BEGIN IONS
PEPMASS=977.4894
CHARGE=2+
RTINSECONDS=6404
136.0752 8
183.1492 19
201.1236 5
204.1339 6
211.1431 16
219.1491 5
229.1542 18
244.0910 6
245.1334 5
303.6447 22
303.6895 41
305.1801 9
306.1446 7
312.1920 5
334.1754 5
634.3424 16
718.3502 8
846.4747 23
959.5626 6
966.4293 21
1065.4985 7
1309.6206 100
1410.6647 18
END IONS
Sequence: VFSPITPFVSTYYNYR
Estimated confidence: highly likely
Modifications: none; Formula: C95H132N20O25; Monoisotopic mass: 1952.9672 Da; Mass error: -1.5 ppm; Matched intensity: 54%; Taxon: Streptococcus mutans; Order not fixed by the main ion series: V1-S3, P4-I5, P7-F8, S10-R16
Peaks accounted for: 136.0752 = Imm-Y, 183.1492 = int PI-CO, 211.1431 = int PI, 219.1491 = a2+, 312.1920 = int PIT, 334.1754 = b3+, 966.4293 = y7+, 1065.4985 = y8+, 1309.6206 = y10+, 1410.6647 = y11+

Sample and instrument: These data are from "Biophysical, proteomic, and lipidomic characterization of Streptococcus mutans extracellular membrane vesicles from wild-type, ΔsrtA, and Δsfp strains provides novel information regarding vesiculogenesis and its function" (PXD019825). Species: Streptococcus mutans serotype C. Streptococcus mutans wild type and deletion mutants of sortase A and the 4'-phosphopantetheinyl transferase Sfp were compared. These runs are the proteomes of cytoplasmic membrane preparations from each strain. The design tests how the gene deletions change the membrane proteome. Experimental condition: material: cytoplasmic membrane; medium: Terleckyj defined medium; genotype: wild type. Proteins were cut into peptides with trypsin. Spectra were acquired on Q Exactive HF.